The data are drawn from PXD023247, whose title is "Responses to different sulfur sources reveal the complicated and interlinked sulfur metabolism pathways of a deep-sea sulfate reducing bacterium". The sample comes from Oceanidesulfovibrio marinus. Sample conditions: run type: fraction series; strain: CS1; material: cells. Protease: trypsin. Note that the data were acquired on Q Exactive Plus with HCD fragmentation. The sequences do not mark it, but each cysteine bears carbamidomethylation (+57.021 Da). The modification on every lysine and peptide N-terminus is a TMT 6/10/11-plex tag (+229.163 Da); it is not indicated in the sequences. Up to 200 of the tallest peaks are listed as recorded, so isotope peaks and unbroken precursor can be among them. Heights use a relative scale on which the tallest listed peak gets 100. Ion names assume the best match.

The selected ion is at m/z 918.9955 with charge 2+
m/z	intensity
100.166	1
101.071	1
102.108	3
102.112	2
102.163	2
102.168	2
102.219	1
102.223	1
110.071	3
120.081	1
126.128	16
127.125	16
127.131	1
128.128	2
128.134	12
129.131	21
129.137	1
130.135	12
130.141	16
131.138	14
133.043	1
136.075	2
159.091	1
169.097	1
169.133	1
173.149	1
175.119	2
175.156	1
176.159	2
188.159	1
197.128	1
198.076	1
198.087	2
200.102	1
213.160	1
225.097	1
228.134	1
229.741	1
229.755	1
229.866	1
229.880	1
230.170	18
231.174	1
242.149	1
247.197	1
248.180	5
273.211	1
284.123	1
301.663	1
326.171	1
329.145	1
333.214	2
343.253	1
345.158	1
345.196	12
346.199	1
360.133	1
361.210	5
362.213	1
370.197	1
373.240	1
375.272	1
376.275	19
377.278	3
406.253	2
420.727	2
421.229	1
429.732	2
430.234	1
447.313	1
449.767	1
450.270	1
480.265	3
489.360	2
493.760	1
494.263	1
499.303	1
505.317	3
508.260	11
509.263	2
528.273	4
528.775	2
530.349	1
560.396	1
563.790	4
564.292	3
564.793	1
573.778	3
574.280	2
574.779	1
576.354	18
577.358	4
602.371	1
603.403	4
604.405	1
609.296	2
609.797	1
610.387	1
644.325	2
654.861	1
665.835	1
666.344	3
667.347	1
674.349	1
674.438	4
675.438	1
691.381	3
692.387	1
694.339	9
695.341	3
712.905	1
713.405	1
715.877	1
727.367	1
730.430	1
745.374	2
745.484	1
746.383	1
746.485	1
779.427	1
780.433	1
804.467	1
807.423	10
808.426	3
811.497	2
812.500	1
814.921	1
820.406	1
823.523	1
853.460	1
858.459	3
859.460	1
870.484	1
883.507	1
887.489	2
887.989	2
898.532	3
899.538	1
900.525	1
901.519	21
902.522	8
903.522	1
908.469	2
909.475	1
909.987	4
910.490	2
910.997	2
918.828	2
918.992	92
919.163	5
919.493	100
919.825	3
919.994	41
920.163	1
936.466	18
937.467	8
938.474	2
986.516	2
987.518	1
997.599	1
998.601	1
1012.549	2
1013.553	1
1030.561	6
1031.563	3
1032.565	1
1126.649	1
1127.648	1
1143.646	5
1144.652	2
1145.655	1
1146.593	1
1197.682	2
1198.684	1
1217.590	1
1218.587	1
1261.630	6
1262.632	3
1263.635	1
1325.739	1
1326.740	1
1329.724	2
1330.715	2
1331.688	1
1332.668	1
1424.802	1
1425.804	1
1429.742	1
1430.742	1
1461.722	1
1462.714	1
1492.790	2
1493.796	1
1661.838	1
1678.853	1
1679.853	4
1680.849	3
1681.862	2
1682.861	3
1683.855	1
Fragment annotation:
376.275: y1 +K
505.317: y2 +E
576.354: y3 +A
691.381: y4 +D
804.467: y5 +L
901.519: y6 +P
1030.561: y7 +E
1143.646: y8 +L
1329.724: y9 +W
1492.790: y10 +Y
345.196: b1 +D
508.260: b2 +Y
694.339: b3 +W
807.423: b4 +L
936.466: b5 +E
1146.593: b7 +PL
1261.630: b8 +D
1332.668: b9 +A
674.349: y4-NH3
883.507: y6-H2O
1012.549: y7-H2O
480.265: a2
666.344: a3
779.427: a4
908.469: a5
909.987: prec-H2O++
918.992: prec++
326.171: int. PLD
136.075: Y immonium
159.091: W immonium
230.170: whole tag
126.128: reporter ion
127.125: reporter ion
127.131: reporter ion
128.128: reporter ion
128.134: reporter ion
129.131: reporter ion
129.137: reporter ion
130.135: reporter ion
130.141: reporter ion
131.138: reporter ion
231.174: whole tag isotope
346.199: b1 isotope
377.278: y1 isotope
509.263: b2 isotope
577.358: y3 isotope
667.347: a3 isotope
692.387: y4 isotope
695.341: b3 isotope
780.433: a4 isotope
808.426: b4 isotope
902.522: y6 isotope
903.522: y6 2nd isotope
909.475: a5 isotope
910.490: prec-H2O++ isotope
910.997: prec-H2O++ 2nd isotope
919.493: prec++ isotope
919.994: prec++ 2nd isotope
937.467: b5 isotope
938.474: b5 2nd isotope
1013.553: y7-H2O isotope
1031.563: y7 isotope
1032.565: y7 2nd isotope
1144.652: y8 isotope
1145.655: y8 2nd isotope
1262.632: b8 isotope
1263.635: b8 2nd isotope
1493.796: y10 isotope
Potential peptides:
- DYWLEPLDAEK, confident
Modified residues: only the fixed ones
Monoisotopic mass: 1835.9711 Da
Bond coverage: 10 of 10
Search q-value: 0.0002
Precursor neutral mass: 1835.976 Da
Order not fixed by the main ion series: none
Probably co-isolated: MPADTLQCALVQAEVSHANIK (3+), giving y2 489.360, y3 603.403, b4 644.325, y4 674.438, b5 745.374, y5 811.497, b6 858.459, y6 898.532, b7 986.516, y7 997.599, y9 1197.682, b9 1217.590, y10 1325.739, y11 1424.802, b11 1429.742